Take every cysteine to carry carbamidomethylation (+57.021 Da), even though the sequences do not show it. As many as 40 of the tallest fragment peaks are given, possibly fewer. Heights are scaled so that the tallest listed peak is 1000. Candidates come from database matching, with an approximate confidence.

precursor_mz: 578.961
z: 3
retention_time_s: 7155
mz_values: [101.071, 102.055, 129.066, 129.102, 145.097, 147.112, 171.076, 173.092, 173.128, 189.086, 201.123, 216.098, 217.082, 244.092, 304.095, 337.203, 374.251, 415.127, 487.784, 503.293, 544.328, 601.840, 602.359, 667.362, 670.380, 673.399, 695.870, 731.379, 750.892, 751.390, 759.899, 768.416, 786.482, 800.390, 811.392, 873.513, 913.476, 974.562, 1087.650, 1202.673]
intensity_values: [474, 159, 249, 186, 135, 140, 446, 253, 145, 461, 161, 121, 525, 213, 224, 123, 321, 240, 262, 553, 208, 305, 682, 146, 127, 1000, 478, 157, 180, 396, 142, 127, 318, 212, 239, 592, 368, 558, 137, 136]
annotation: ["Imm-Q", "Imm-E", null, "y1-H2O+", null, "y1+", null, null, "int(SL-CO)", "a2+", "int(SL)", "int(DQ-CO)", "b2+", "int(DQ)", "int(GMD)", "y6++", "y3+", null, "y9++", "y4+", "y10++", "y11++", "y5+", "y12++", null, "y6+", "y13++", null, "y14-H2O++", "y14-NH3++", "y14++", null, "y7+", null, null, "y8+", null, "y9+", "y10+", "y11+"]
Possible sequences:
  TDQGMDLTSLAVEARK, 0.99
Elemental formula: C71H123N21O27S
Calculated monoisotopic mass: 1733.8618 Da
Share of listed intensity explained: 79%
Bond coverage: 13 of 15
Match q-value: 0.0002
Protein match: Protein bassoon (BSN, Q9UPA5)
Protein positions: 1680-1695
Precursor neutral mass: 1733.861 Da
Specificity: one end was not made by the enzyme
Residues the ladder does not order: T1-D2, A14-R15

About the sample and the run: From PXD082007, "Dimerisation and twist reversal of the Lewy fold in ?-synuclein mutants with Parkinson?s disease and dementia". The analysed material came from Homo sapiens. Sample details: material: brain; extract: sarkosyl-insoluble fraction; method: label-free LC-MS/MS, Q Exactive Plus. The protease used was trypsin. The spectra were recorded with HCD fragmentation.